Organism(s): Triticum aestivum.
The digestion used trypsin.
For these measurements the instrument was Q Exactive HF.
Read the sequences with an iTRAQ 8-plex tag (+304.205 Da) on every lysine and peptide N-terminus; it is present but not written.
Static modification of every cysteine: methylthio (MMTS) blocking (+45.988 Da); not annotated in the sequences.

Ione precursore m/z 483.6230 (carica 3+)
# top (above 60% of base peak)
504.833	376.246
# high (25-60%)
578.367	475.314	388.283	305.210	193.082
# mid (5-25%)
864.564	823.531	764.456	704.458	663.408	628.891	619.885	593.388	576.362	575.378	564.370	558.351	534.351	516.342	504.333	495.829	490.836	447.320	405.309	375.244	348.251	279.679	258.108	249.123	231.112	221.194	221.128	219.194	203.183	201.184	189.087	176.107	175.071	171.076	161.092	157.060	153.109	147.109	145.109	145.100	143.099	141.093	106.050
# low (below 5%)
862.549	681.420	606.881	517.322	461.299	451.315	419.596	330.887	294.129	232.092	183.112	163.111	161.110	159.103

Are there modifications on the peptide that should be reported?
Modifications to report: none.

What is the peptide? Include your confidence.
AVTKFTSS 0.99

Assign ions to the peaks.
y1 106.050; y2 193.082; y3 294.129; b1 376.246; b2 475.314; b3 576.362; b4++ 504.833; b5++ 578.367; b6++ 628.891; y2-H2O 175.071; b3-H2O 558.351; b4-H2O++ 495.829; b6-H2O++ 619.885; b7-H2O++ 663.408; a1 348.251; a2 447.320; internal TS-CO 161.092; internal TS-H2O 171.076; internal TS 189.087; internal FT-CO 221.128; internal FT-H2O 231.112; internal FT 249.123; internal TK-H2O 516.342; internal TK 534.351; internal TKF 681.420; cleaved tag 305.210

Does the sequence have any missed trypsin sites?
Yes, 1: after K4.

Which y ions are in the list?
y1, y2 and y3.

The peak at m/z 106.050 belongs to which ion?
Ion: y1. m/z: 106.050. Corresponds to the last residue (S), charge 1+.

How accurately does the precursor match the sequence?
The error is -1.7 ppm, given a calculated m/z of 483.6238.